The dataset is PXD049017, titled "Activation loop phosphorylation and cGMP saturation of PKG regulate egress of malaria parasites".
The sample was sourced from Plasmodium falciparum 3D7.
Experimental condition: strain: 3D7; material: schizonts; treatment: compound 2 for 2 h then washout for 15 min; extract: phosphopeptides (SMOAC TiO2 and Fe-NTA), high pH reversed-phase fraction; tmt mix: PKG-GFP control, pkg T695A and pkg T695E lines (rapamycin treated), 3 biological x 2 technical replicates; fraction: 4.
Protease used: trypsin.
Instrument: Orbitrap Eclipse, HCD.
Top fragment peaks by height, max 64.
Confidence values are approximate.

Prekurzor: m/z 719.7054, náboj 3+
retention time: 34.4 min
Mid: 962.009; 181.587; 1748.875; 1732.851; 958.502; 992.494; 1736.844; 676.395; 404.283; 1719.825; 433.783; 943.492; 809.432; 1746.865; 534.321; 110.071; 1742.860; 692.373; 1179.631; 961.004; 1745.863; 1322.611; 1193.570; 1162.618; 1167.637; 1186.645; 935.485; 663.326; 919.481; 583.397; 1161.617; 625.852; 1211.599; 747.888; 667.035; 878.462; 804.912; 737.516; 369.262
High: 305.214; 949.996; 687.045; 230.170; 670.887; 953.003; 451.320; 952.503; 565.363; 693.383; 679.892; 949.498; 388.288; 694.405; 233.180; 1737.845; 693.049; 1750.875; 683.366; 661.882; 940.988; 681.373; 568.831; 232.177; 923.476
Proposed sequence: [TMTpro]-K[TMTpro]ESNS[Phospho]NDENK[TMTpro] (0.98)
Theoretical neutral mass: 2156.0932 Da
Matched intensity: 32%
Bonds covered: 8 of 9
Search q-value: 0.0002
Protein match: Uncharacterized protein (PF3D7_1336200, Q8IDW9)
Location: 96-105
Residues whose order the peaks leave open: S3-N4
Interpreted peaks: 305.21 (intact tag), 369.26 (b1^2), 433.78 (b2^2), 451.32 (y1), 534.32 (b4^2), 565.36 (y2), 568.83 (b5-H3PO4^2), 625.85 (b6-H3PO4^2), 676.40 (y3-H2O), 683.37 (b7-H3PO4^2), 687.05 (precursor-H3PO4^3), 694.41 (y3), 737.52 (b1), 747.89 (b8-H3PO4^2), 804.91 (b9-H3PO4^2), 809.43 (y4), 923.48 (y5), 992.49 (y6-H3PO4), 1193.57 (y8-H3PO4), 1322.61 (y9-H3PO4)